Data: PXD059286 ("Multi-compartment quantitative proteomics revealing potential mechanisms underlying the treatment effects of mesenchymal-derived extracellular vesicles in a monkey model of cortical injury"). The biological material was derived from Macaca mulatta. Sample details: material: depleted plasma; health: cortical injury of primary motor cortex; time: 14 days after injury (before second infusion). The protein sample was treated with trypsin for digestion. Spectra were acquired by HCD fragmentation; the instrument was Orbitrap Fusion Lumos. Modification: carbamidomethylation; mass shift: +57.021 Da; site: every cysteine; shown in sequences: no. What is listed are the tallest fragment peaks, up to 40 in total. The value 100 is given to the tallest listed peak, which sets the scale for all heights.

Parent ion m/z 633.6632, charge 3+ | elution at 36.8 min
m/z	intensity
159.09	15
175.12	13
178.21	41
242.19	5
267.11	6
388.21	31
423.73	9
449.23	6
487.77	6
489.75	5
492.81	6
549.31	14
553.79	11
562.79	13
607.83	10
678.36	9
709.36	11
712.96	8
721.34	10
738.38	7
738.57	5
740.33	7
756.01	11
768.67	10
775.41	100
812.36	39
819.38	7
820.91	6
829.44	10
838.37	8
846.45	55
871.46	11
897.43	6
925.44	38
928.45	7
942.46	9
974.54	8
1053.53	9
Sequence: KGHESSADIKAPEGFAVR (fairly confident, 90%)
Chemical formula: C82H131N25O27; Error: +1.7 ppm; Matched intensity: 63%; Neutral mass: 1897.968 Da; Residues whose order the peaks leave open: K1-D8, G14-V17
Peak labels:
mz,ion
175.12,y1
549.31,y5
678.36,y6
775.41,y7
388.21,y7(2+)
846.45,y8
423.73,y8(2+)
974.54,y9
487.77,y9(2+)
812.36,b8
925.44,b9
1053.53,b10
562.79,b11(2+)
553.79,b11-H2O(2+)
242.19,int. IK
267.11,int. HE